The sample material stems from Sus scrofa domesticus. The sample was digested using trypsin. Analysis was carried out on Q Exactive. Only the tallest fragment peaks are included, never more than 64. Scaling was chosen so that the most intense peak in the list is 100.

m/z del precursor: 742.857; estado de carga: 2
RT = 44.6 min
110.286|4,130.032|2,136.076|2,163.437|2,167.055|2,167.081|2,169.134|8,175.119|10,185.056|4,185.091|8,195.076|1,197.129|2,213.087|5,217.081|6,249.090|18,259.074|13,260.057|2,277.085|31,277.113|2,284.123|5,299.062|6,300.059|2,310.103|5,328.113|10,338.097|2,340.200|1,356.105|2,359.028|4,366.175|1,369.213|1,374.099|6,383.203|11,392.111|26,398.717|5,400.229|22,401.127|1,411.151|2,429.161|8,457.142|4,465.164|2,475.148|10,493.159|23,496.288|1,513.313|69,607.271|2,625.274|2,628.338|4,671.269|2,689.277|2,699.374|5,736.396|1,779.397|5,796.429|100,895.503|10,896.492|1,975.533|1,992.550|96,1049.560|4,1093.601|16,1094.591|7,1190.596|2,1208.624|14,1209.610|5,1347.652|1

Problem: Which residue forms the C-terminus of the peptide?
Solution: Arginine, i.e. R.

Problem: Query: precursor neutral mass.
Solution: The m/z less the proton mass (1.00728), all multiplied by 2, is 1483.699 Da.

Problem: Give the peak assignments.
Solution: y7 (796.429) | y9 (992.550) | y4 (513.313) | b2 (277.085) | b3 (392.111) | b4 (493.159) | y3 (400.229) | a2 (249.090) | y10 (1093.601) | y11 (1208.624) | b2-H2O (259.074) | y3-NH3 (383.203) | b3-CH4SO (328.113) | y1 (175.119) | b4-H2O (475.148) | y8 (895.503) | b4-CH4SO (429.161) | PV-CO internal (169.134) | b3-H2O (374.099) | DT internal (217.081) | y6 (699.374) | b2-CH4SO (213.087) | PAD internal (284.123) | y7^2 (398.717) | y7-NH3 (779.397) | y5 (628.338) | b6-H2O (671.269) | PV internal (197.129) | b6 (689.277) | a4 (465.164) | y4-NH3 (496.288) | y9-NH3 (975.533)

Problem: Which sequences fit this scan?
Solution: M(ox)EDTPVPADLPQR
Match confidence: 0.99

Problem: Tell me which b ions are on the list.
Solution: b2, b3, b4 and b6.

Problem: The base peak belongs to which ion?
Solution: The annotation at m/z 796.429 is y7, which stands for the last 7 residues (PADLPQR), charge 1+.

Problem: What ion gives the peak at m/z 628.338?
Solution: m/z 628.338 is labelled y5, which refers to the last 5 residues (DLPQR), charge 1+.